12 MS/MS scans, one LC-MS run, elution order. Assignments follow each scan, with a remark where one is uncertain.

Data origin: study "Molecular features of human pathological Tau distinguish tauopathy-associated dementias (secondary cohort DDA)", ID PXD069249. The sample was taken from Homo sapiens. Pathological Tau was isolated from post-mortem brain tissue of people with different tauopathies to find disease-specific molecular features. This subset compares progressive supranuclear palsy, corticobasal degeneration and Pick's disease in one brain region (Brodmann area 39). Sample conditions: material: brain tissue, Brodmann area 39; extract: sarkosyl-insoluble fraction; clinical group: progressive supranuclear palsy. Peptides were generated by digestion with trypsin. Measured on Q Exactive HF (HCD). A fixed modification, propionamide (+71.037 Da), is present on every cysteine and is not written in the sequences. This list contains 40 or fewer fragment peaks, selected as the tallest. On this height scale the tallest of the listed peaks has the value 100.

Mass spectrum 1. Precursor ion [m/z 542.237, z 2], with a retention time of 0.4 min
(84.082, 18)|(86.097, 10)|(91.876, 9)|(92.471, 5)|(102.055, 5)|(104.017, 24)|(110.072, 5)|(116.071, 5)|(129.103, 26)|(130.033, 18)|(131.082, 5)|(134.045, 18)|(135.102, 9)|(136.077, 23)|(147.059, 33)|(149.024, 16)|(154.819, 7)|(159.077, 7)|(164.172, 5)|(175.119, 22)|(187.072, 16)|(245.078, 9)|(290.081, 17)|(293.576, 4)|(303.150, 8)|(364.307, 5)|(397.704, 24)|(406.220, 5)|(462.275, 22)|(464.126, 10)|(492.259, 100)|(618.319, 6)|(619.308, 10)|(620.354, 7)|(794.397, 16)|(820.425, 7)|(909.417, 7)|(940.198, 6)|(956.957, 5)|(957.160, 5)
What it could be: {"CDCKPGYR": "almost certain, 99%"}
Matched peaks: [(492.259, "y4"), (147.059, "a1"), (397.704, "y6^2+"), (136.077, "imm. Y"), (175.119, "y1"), (84.082, "imm. K-NH3"), (290.081, "b2"), (794.397, "y6"), (464.126, "b3"), (303.150, "internal CK"), (909.417, "y7"), (620.354, "y5")]

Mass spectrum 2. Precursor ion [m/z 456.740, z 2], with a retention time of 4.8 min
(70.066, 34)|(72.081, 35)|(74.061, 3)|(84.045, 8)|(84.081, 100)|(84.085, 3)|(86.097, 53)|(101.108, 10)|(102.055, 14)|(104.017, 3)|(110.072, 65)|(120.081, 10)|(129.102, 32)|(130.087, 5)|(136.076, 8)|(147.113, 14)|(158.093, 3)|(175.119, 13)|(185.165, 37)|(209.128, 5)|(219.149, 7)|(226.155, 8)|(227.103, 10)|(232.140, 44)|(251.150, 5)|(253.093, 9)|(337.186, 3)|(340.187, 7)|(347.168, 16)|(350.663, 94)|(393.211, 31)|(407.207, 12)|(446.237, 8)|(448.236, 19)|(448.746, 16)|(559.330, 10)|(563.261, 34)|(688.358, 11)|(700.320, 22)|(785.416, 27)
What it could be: {"VIHDVCR": "almost certain, 99%"}
Matched peaks: [(350.663, "y5^2+"), (110.072, "imm. H"), (86.097, "imm. L/I"), (185.165, "a2"), (72.081, "imm. V"), (563.261, "y4"), (700.320, "y5"), (448.236, "y3"), (175.119, "y1"), (407.207, "y6^2+"), (253.093, "internal HD"), (251.150, "internal IH"), (158.093, "y1-NH3")]

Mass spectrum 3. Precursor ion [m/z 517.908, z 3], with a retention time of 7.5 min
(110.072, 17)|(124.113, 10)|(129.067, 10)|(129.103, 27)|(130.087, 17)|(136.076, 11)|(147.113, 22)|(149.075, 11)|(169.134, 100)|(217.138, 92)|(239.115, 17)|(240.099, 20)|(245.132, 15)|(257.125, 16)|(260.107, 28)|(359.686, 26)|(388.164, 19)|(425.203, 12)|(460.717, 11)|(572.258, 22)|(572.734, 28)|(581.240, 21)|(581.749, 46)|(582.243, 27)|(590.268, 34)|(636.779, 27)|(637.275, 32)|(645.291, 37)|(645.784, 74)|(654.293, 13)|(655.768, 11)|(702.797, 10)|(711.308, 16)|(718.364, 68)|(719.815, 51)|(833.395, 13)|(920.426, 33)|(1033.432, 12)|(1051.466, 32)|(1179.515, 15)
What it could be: {"IMQQMSDHRYDK": "almost certain, 99%"}
Matched peaks: [(217.138, "a2"), (645.784, "b10^2+"), (718.364, "y5"), (719.815, "y11^2+"), (581.749, "y9-NH3^2+"), (645.291, "y10-H2O^2+"), (590.268, "y9^2+"), (920.426, "y7"), (1051.466, "y8"), (637.275, "b10-NH3^2+"), (260.107, "internal MQ"), (636.779, "b10-H2O^2+"), (129.103, "y1-H2O"), (359.686, "y5^2+"), (147.113, "y1"), (572.258, "internal DHRY"), (388.164, "internal MQQ"), (130.087, "y1-NH3"), (110.072, "imm. H"), (711.308, "y11-NH3^2+"), (257.125, "internal QQ"), (1179.515, "y9"), (245.132, "b2"), (654.293, "y10^2+"), (833.395, "y6"), (425.203, "y3"), (460.717, "y7^2+"), (136.076, "imm. Y")]

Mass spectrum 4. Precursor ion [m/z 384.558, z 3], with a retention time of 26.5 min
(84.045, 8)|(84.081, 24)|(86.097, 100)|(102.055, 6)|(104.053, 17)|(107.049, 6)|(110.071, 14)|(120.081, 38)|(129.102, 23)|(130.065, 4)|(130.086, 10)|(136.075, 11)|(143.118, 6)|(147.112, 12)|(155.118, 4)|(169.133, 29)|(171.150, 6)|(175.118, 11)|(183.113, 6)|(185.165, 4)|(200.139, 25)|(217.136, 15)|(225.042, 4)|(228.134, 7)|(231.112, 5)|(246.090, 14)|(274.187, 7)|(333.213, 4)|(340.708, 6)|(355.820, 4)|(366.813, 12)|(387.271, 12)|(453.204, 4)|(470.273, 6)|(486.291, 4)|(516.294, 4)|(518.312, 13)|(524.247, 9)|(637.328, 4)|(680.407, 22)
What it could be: {"LMNLPLHSVK": "highly likely, 90%"}
Matched peaks: [(86.097, "imm. L/I"), (84.081, "imm. K-NH3"), (129.102, "y1-H2O"), (680.407, "y6"), (104.053, "imm. M"), (217.136, "a2"), (110.071, "imm. H"), (147.112, "y1"), (130.086, "y1-NH3"), (340.708, "y6^2+"), (470.273, "y4"), (333.213, "y3")]

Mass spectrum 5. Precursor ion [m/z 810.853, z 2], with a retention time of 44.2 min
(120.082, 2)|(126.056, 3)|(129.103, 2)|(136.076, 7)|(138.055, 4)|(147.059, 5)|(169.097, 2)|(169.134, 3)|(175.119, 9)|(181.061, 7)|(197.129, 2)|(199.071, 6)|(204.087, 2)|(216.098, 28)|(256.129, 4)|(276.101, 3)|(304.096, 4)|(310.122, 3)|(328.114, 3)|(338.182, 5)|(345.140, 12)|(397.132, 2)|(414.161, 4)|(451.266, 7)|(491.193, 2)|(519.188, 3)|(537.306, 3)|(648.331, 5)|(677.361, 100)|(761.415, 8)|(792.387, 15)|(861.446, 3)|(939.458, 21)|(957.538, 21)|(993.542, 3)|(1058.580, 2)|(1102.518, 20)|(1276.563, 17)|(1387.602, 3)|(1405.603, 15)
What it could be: {"SQECYFDPELYR": "almost certain, 99%"}
Matched peaks: [(677.361, "y5"), (216.098, "b2"), (939.458, "y7"), (1102.518, "y8"), (1276.563, "y9"), (1405.603, "y10"), (792.387, "y6"), (345.140, "b3"), (175.119, "y1"), (136.076, "imm. Y"), (451.266, "y3"), (199.071, "b2-NH3"), (338.182, "y2"), (304.096, "internal EC"), (328.114, "b3-NH3"), (276.101, "internal EC-CO"), (1387.602, "y10-H2O"), (519.188, "b4"), (491.193, "a4"), (120.082, "imm. F")]

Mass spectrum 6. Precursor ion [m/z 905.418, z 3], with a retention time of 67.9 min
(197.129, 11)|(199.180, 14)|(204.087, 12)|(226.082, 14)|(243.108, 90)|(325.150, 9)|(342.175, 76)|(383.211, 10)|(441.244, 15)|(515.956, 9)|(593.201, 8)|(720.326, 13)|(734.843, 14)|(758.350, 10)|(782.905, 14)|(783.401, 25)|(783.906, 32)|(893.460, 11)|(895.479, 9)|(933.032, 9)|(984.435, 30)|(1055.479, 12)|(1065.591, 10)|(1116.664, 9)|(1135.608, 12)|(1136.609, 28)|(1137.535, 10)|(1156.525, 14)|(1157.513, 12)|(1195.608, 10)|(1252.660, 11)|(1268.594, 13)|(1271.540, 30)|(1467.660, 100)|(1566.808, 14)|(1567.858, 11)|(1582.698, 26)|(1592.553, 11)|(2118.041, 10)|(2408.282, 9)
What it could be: {"NQVVLTMTNMDPVDTATYYCAHR": "almost certain, 99%"}
Matched peaks: [(1467.660, "y12"), (243.108, "b2"), (342.175, "b3"), (1271.540, "y10"), (984.435, "y7"), (1582.698, "y13"), (441.244, "b4"), (1156.525, "y9"), (226.082, "b2-NH3"), (720.326, "y5"), (1055.479, "y8"), (197.129, "internal PV"), (383.211, "y3"), (325.150, "b3-NH3")]

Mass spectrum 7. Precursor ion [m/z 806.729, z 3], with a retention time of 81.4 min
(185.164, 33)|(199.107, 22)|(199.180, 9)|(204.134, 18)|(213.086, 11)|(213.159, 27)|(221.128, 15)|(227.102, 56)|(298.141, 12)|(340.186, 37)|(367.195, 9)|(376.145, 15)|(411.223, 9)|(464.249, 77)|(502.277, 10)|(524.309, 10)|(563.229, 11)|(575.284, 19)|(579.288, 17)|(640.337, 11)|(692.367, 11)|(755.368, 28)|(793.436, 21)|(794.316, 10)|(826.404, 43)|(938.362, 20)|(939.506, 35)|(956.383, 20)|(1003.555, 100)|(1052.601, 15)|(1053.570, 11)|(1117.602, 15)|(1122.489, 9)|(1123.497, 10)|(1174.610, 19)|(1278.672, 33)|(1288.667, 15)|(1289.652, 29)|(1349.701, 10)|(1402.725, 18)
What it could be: {"TFCGTPDYIAPEIIAYQPYGK": "highly likely, 90%"}
Matched peaks: [(464.249, "y4"), (826.404, "y7"), (340.186, "internal PEI"), (939.506, "y8"), (1278.672, "y11"), (755.368, "y6"), (938.362, "b8-H2O"), (956.383, "b8"), (575.284, "y5-NH3"), (204.134, "y2"), (221.128, "a2"), (298.141, "internal APE"), (563.229, "b5-H2O"), (524.309, "internal PEIIA"), (1123.497, "b10-H2O 13C"), (1349.701, "y12"), (367.195, "y3"), (1122.489, "b10-H2O"), (411.223, "internal IAPE")]

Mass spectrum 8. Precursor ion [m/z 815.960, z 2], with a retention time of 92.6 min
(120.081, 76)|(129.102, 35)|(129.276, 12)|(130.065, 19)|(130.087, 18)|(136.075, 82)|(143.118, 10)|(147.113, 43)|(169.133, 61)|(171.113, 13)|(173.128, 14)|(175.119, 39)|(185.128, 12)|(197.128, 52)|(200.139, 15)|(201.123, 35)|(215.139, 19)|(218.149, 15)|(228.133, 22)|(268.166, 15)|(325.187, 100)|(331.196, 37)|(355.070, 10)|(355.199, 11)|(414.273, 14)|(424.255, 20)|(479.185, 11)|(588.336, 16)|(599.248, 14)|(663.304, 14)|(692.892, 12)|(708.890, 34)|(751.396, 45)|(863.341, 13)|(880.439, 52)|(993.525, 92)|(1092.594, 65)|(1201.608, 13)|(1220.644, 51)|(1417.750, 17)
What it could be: {"LTPVQVLEYGEAIAK": "almost certain, 99%"}
Matched peaks: [(325.187, "internal PVQ"), (993.525, "y9"), (136.075, "imm. Y"), (1092.594, "y10"), (197.128, "b2-H2O"), (880.439, "y8"), (1220.644, "y11"), (751.396, "y7"), (147.113, "y1"), (201.123, "y2-NH3"), (129.102, "y1-H2O"), (708.890, "y13^2+"), (228.133, "internal VQ"), (424.255, "internal PVQV"), (215.139, "b2"), (130.087, "y1-NH3"), (588.336, "y6"), (218.149, "y2"), (200.139, "y2-H2O"), (185.128, "internal AI")]

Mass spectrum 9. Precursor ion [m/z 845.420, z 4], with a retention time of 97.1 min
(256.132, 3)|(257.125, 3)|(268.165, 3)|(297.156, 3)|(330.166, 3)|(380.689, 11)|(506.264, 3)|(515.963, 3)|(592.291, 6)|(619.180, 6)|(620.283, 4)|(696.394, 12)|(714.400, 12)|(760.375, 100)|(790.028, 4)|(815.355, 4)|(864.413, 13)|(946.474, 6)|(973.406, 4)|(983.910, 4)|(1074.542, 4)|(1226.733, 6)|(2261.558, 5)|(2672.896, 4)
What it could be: {"ATLTDLVPGTEYGVGISAVMNSQQSVPATMNAR": "about even, 60%"}
Matched peaks: [(760.375, "y7"), (714.400, "b7"), (696.394, "b7-H2O"), (380.689, "y7^2+"), (592.291, "y5"), (946.474, "y9"), (1074.542, "y10"), (330.166, "internal LTD"), (268.165, "b3-H2O"), (257.125, "internal QQ")]

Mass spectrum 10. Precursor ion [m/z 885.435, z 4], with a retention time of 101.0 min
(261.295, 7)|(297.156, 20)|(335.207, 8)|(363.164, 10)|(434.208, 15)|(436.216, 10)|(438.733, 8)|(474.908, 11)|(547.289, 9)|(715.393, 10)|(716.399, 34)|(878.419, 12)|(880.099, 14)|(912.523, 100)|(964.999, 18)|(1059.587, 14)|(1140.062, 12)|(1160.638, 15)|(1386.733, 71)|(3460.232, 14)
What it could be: {"SFQALYTANQMVNVCDPAQPETFPVAQALASR": "highly likely, 90%"}
Matched peaks: [(912.523, "y9"), (1386.733, "y13"), (716.399, "y7"), (297.156, "internal PAQ"), (1160.638, "y11"), (434.208, "b4"), (1059.587, "y10"), (363.164, "b3"), (547.289, "b5")]

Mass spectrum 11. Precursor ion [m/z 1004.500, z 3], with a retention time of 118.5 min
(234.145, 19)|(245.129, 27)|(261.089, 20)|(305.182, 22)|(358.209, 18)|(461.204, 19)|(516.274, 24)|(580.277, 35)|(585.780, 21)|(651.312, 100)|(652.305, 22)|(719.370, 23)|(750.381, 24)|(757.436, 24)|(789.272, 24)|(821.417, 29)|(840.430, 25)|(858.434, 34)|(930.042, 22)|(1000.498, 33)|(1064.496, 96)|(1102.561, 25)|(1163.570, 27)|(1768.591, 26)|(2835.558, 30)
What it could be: {"VSMELGGLAPFIVFDSANVDQAVAGAM[Oxidation]ASK": "highly likely, 90%"}
Matched peaks: [(651.312, "y7"), (1064.496, "y11"), (580.277, "y6"), (858.434, "b9"), (1000.498, "y11-CH4SO"), (821.417, "y9"), (1163.570, "y12"), (245.129, "internal PF"), (1102.561, "b11"), (840.430, "b9-H2O"), (516.274, "y6-CH4SO"), (750.381, "y8"), (719.370, "internal PFIVFD"), (305.182, "y3"), (261.089, "internal ME"), (234.145, "y2"), (461.204, "internal SMEL"), (358.209, "internal PFI")]

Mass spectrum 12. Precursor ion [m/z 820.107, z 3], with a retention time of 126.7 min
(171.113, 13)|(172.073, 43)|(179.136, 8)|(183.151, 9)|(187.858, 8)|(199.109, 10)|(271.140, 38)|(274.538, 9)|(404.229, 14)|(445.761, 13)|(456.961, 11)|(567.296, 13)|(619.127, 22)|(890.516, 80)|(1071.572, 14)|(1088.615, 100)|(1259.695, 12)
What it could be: {"GNVLSLECIAEGLPTPIIYWAK": "highly likely, 90%"}
Matched peaks: [(1088.615, "y9"), (890.516, "y7"), (172.073, "b2"), (271.140, "b3"), (404.229, "y3"), (567.296, "y4"), (171.113, "internal GL"), (445.761, "y7^2+"), (199.109, "internal PT")]